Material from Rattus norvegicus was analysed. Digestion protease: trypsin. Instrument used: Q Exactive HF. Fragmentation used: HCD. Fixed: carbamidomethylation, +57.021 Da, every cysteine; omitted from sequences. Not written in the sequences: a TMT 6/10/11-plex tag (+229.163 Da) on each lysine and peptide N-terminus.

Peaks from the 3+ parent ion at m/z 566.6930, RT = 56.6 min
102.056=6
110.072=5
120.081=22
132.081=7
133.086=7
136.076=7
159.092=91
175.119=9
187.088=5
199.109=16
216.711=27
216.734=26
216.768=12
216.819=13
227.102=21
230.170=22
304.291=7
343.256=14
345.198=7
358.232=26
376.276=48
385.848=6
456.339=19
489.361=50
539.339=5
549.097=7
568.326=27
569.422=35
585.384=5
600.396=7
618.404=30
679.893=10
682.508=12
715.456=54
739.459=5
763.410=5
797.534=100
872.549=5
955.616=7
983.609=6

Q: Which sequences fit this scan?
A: {"LLLIDWPELK": "almost certain, 99%"}

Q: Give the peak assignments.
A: 102.06 = imm. E; 159.09 = imm. W; 199.11 = PE-CO internal; 227.10 = PE internal; 230.17 = whole tag; 343.26 = b1; 358.23 = y4 2+; 376.28 = y1; 456.34 = b2; 489.36 = y2; 569.42 = b3; 600.40 = y3-H2O; 618.40 = y3; 682.51 = b4; 715.46 = y4; 797.53 = b5; 955.62 = a6; 983.61 = b6

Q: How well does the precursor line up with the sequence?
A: Calc. m/z 566.6917, error +2.3 ppm.

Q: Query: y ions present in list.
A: y1, y2, y3 and y4.

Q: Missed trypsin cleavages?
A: Missed cleavages: none.